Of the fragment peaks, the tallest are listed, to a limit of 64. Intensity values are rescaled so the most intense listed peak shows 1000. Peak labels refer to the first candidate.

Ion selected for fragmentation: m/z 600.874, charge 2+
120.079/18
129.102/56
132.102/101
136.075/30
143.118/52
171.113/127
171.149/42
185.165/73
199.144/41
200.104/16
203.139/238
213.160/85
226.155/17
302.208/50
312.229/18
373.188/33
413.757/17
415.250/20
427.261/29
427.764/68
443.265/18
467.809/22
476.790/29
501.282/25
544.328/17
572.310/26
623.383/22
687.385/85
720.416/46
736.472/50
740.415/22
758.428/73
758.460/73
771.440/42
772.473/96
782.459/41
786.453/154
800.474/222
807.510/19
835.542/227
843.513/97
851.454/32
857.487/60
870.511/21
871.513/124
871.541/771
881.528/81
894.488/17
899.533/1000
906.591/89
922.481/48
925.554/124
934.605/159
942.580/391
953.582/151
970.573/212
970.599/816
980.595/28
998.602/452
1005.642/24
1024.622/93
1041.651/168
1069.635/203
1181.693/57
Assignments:
132.102  y1 +L
203.139  y2 +A
302.208  y3 +V
226.155  b2 +KP
373.188  b3 +M[Oxidation]
501.282  b4 +K
687.385  b6 +SV
800.474  b7 +L
899.533  b8 +V
998.602  b9 +V
1069.635  b10 +A
623.383  b6-64
736.472  b7-64
782.459  b7-18
835.542  b8-64
881.528  b8-18
934.605  b9-64
980.595  b9-18
1005.642  b10-64
772.473  a7
871.541  a8
1041.651  a10
312.229  internal VLV
Top hit: KPM[Oxidation]KSVLVVAL (99%)
Theoretical neutral mass: 1199.7312 Da
Protein match: C-C chemokine receptor type 7 (CCR7, P32248)
Precursor neutral mass: 1199.733 Da

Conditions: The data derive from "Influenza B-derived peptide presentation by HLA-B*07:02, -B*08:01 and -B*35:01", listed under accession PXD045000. Species of origin: Homo sapiens. Digestion protocol: none (no protease). MS/MS acquired on Q Exactive.